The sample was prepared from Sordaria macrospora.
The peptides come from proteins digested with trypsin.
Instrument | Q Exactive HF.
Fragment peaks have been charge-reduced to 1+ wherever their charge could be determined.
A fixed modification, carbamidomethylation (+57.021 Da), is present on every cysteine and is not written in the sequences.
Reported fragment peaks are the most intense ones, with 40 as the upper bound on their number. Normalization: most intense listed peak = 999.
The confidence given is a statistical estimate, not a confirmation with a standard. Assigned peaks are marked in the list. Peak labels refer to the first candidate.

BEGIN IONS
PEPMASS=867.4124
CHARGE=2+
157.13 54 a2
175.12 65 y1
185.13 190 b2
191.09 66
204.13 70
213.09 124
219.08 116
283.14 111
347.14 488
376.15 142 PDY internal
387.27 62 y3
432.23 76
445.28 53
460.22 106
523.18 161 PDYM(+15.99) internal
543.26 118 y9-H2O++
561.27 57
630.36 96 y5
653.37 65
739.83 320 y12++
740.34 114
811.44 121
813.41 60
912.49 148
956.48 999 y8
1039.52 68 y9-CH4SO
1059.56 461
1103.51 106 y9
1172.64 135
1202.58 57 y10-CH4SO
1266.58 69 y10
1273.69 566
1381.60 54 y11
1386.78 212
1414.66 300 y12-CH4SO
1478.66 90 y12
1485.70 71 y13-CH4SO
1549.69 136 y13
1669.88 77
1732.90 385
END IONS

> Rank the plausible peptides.
IAAPDYM(+15.99)PNDQDVLR (confidence 0.99)

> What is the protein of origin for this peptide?
GSA1 (gsa1, B3KYI8), residues 162 to 176.

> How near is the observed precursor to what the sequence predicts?
Against the calculated m/z of 867.4118, the error is +0.7 ppm.

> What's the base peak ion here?
m/z 956.48 is y8: the last 8 residues (PNDQDVLR), charge 1+.